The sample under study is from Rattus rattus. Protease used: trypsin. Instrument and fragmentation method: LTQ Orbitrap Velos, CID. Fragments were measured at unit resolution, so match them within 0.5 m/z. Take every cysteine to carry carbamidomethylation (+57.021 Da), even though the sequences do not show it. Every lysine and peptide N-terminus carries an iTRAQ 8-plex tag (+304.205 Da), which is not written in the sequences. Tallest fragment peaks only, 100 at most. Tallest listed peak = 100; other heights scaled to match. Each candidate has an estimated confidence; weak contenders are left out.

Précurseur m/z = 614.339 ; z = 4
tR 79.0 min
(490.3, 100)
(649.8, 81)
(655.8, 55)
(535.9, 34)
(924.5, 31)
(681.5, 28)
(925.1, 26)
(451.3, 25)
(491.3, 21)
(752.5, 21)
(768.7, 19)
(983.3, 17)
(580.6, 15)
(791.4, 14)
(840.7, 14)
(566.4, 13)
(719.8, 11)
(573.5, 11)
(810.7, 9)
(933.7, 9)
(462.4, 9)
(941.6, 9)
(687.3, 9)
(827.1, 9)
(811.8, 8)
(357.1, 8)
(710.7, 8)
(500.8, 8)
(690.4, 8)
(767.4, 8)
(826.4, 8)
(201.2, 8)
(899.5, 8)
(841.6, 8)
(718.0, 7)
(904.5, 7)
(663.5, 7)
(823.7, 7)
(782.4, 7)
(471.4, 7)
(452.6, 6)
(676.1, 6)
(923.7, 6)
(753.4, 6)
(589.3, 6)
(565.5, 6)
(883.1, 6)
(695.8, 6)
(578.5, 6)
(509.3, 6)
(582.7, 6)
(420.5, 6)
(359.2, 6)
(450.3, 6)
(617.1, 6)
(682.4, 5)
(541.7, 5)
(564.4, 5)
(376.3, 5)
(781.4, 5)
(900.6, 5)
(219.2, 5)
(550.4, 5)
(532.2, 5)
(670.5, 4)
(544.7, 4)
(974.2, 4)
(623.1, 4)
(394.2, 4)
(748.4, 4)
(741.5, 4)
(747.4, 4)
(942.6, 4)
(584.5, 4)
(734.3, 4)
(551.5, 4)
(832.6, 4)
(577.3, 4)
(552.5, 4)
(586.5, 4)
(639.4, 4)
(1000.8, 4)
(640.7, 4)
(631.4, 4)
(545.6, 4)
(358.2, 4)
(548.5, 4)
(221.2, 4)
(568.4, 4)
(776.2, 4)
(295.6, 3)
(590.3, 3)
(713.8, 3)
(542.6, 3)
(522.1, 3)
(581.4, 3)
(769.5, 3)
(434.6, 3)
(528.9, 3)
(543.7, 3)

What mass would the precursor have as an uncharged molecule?
The m/z less the proton mass (1.00728), all multiplied by 4, is 2453.327 Da.

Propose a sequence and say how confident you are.
1) DQGGELLSLRYDLTVPFAR (confidence 99%)

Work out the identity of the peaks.
y4: 490.3
y4 isotope: 491.3
a3: 577.3
y5: 589.3
b10^2+: 687.3
y6: 690.4
y12^2+: 719.8
b11^2+: 768.7
b5: 791.4
b6: 904.5
b14-H2O^2+: 924.5
b14^2+: 933.7
b15^2+: 983.3

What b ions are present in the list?
b5, b6, b10, b11, b14 and b15.